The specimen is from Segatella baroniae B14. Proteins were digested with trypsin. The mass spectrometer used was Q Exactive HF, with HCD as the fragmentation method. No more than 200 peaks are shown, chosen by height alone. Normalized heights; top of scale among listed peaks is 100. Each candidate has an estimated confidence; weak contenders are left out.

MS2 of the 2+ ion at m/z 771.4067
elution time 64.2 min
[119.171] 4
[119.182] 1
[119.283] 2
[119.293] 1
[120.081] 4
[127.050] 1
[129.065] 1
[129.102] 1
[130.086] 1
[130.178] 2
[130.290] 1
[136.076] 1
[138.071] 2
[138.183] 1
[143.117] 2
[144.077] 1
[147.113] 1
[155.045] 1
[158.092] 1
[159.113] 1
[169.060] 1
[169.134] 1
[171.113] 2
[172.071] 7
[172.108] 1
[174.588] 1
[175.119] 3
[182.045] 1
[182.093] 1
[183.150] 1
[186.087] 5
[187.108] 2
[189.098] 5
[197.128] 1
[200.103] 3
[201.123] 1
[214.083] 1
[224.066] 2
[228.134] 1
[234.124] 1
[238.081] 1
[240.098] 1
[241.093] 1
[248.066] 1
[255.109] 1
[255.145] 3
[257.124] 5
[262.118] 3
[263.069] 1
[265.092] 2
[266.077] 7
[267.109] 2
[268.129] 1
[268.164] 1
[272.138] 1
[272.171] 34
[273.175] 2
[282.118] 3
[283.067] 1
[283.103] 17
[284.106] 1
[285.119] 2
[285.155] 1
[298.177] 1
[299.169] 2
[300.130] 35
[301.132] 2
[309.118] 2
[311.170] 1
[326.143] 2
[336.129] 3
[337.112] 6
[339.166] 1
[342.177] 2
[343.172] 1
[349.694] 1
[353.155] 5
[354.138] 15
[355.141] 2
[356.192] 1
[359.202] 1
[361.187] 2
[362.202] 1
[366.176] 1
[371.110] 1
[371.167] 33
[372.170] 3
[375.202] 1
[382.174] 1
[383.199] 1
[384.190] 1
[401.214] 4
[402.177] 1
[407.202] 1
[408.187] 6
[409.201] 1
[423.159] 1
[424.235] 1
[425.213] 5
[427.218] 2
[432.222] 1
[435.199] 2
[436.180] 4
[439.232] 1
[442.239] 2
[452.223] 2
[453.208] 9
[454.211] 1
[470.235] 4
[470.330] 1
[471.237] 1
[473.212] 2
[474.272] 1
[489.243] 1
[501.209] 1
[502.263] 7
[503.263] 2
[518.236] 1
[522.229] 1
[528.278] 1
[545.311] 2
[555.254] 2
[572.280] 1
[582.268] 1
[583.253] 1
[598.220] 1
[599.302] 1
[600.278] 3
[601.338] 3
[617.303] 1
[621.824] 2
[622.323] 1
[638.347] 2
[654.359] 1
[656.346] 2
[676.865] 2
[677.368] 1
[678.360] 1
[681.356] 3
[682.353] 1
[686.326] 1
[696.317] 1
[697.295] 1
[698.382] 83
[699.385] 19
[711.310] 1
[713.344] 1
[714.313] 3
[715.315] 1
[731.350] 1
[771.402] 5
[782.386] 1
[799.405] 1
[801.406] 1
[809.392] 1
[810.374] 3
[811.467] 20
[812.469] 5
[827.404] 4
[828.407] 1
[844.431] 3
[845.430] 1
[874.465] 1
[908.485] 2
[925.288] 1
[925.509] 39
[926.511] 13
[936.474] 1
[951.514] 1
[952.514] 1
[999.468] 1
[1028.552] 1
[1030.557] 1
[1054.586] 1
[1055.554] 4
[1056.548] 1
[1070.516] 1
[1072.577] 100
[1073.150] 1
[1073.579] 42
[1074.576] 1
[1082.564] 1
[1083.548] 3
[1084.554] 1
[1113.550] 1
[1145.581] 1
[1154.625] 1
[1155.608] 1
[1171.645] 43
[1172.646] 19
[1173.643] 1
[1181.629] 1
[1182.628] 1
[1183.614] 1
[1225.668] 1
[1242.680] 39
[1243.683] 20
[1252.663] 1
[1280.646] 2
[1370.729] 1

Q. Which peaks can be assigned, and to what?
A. 175.12 [y1] | 272.17 [y2] | 401.21 [y3] | 502.26 [y4] | 698.38 [y6] | 811.47 [y7] | 925.51 [y8] | 1072.58 [y9] | 1171.65 [y10] | 1242.68 [y11] | 1370.73 [y12] | 172.07 [b2] | 300.13 [b3] | 371.17 [b4] | 470.24 [b5] | 617.30 [b6] | 731.35 [b7] | 844.43 [b8] | 158.09 [y1-NH3] | 255.15 [y2-NH3] | 383.20 [y3-H2O] | 384.19 [y3-NH3] | 681.36 [y6-NH3] | 908.49 [y8-NH3] | 1055.55 [y9-NH3] | 528.28 [y9-NH3++] | 1154.63 [y10-NH3] | 676.87 [y12-H2O++] | 155.05 [b2-NH3] | 282.12 [b3-H2O] | 283.10 [b3-NH3] | 353.16 [b4-H2O] | 354.14 [b4-NH3] | 452.22 [b5-H2O] | 453.21 [b5-NH3] | 600.28 [b6-NH3] | 714.31 [b7-NH3] | 827.40 [b8-NH3] | 144.08 [a2] | 272.14 [a3] | 343.17 [a4] | 442.24 [a5] | 771.40 [precursor++] | 143.12 [AV-CO internal] | 169.13 [PV-CO internal] | 171.11 [AV internal] | 172.11 [QA-CO internal] | 186.09 [GQ internal] | 197.13 [PV internal] | 200.10 [QA internal] | 201.12 [VT internal] | 228.13 [NL internal] | 234.12 [FN-CO internal] | 257.12 [GQA internal] | 262.12 [FN internal] | 298.18 [PVT internal] | 299.17 [QAV internal] | 356.19 [GQAV internal] | 361.19 [VFN internal] | 375.20 [FNL internal] | 427.22 [PVTE internal] | 432.22 [AVFN internal] | 474.27 [VFNL internal] | 120.08 [imm(F)] | 273.18 [y2 isotope] | 284.11 [b3-NH3 isotope] | 301.13 [b3 isotope] | 355.14 [b4-NH3 isotope] | 372.17 [b4 isotope] | 454.21 [b5-NH3 isotope] | 471.24 [b5 isotope] | 503.26 [y4 isotope] | 677.37 [y12-H2O++ isotope] | 682.35 [y6-NH3 isotope] | 699.39 [y6 isotope] | 715.32 [b7-NH3 isotope] | 812.47 [y7 isotope] | 828.41 [b8-NH3 isotope] | 845.43 [b8 isotope] | 926.51 [y8 isotope] | 1073.58 [y9 isotope] | 1074.58 [y9 2nd isotope] | 1172.65 [y10 isotope] | 1173.64 [y10 2nd isotope] | 1243.68 [y11 isotope]

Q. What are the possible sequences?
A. NGQAVFNLPVTEPR
Probability: 99%